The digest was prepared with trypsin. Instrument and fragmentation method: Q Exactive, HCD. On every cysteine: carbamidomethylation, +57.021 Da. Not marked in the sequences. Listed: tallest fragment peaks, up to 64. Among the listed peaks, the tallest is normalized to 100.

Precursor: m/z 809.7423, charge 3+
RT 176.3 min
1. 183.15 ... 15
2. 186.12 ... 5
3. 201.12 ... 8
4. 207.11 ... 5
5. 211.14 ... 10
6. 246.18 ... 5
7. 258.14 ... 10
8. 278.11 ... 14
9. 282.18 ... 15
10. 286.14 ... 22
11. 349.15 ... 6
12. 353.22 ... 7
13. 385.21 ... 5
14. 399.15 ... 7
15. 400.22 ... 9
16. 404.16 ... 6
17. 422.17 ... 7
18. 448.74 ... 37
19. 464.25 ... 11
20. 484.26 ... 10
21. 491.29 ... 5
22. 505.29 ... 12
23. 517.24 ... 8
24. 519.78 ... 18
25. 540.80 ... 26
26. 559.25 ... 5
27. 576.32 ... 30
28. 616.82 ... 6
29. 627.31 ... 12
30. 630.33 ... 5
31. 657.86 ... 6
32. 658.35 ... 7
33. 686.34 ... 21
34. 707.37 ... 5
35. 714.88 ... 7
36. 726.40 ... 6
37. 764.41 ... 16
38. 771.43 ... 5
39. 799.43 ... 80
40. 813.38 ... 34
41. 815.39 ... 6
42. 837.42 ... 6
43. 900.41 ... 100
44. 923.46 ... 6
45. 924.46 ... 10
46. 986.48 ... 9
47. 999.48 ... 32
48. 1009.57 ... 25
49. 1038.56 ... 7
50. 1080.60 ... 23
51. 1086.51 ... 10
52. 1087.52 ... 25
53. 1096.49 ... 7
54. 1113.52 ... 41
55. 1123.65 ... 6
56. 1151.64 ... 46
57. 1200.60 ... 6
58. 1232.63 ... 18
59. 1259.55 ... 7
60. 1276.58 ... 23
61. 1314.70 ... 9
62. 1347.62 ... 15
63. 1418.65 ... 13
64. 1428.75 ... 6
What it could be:
1. LRGESE[Methyl]LPIAAYNVSGEYAM[Oxidation]VK (0.30)
2. LR[Methyl]GESELPIAAYNVSGEYAM[Oxidation]VK (0.30)
3. LRGE[Methyl]SELPIAAYNVSGEYAM[Oxidation]VK (0.25)
Positional isomers that this scan does not fully resolve.
Precursor neutral mass: 2426.205 Da
Peak annotations (first sequence): internal LP-CO (183.15); internal LP (211.14); y2 (246.18); internal YN (278.11); internal PIA (282.18); internal AYN (349.15); internal PIAA (353.22); b7 2+ (400.22); b8 2+ (448.74); y4 (464.25); b9 2+ (505.29); b10 2+ (540.80); b11 2+ (576.32); y5 (627.31); b12 2+ (657.86); a6 (658.35); b6 (686.34); b13 2+ (714.88); b14 2+ (764.41); a7 (771.43); b7 (799.43); y7 (813.38); y8 (900.41); y18 2+ (986.48); y9 (999.48); b9 (1009.57); b10 (1080.60); y10-NH3 (1096.49); y10 (1113.52); a11 (1123.65); b11 (1151.64); y11-NH3 (1259.55); y11 (1276.58); b12 (1314.70); y12 (1347.62); y13 (1418.65); b13 (1428.75)